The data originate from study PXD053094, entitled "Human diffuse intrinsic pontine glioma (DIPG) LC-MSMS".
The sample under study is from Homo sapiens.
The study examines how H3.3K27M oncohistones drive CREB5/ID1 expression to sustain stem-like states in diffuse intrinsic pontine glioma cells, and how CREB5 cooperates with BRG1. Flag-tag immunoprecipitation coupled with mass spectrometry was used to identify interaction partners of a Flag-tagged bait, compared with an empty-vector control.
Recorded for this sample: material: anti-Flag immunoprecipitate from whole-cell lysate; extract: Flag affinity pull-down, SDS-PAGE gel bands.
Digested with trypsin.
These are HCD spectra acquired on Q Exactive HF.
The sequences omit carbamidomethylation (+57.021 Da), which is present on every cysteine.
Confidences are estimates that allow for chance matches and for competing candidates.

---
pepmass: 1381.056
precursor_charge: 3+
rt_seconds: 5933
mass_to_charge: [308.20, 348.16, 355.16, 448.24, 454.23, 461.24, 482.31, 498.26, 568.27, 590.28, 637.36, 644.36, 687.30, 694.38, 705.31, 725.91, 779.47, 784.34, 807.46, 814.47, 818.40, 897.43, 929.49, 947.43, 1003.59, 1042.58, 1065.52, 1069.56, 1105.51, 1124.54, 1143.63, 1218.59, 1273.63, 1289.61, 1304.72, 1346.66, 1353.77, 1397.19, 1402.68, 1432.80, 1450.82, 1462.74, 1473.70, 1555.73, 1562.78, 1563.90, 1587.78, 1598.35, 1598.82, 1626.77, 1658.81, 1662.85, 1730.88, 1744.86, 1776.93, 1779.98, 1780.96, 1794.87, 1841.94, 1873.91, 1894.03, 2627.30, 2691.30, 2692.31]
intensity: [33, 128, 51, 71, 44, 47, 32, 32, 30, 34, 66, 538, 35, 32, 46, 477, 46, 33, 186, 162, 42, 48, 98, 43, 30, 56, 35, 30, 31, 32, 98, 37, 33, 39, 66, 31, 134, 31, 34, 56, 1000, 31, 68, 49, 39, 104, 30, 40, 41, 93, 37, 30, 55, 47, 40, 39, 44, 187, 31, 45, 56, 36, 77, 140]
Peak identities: 1450.82 y(14) | 644.36 y(6) | 725.91 y(14)++ | 1794.87 b(17) | 814.47 y(8) | 2692.31 b(25) iso1 | 1353.77 y(13) | 348.16 b(3) | 1563.90 y(15) | 1143.63 y(11) | 929.49 y(9) | 1626.77 b(15) | 2691.30 b(25) | 448.24 y(4) | 637.36 int PPLTID | 1432.80 y(14)-H2O | 1894.03 y(18) | 1042.58 y(10) | 355.16 int PQE | 1555.73 b(14) | 461.24 b(4) | 705.31 b(6) | 1873.91 b(18)-H2O | 454.23 int PQEV | 947.43 b(8) | 818.40 b(7) | 1779.98 y(17) | 1218.59 b(11) | 2627.30 b(25)-CH4SO | 687.30 b(6)-H2O | 590.28 b(5) | 308.20 int LPP | 498.26 int PVSVD | 1124.54 b(21)++ | 1105.51 b(10) | 568.27 int PQEVN
Assignment: SM[Oxidation]ILEDLESALAEHAPAPQEVNSELPPLTIDGIPVSVDK
Match confidence: 0.90
Other possibilities: none close
Elemental formula: C181H294N44O64S
Theoretical neutral mass: 4140.0824 Da
Explained intensity: 77%
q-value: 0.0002
Protein: Nuclear respiratory factor 1 (NRF1, Q16656)
Residues the ladder does not order: S1-I3, S9-A10, A12-H14, P16-A17, P18-V21, S23-E24, P27-L28, G32-I33, P34-V35, S36-K39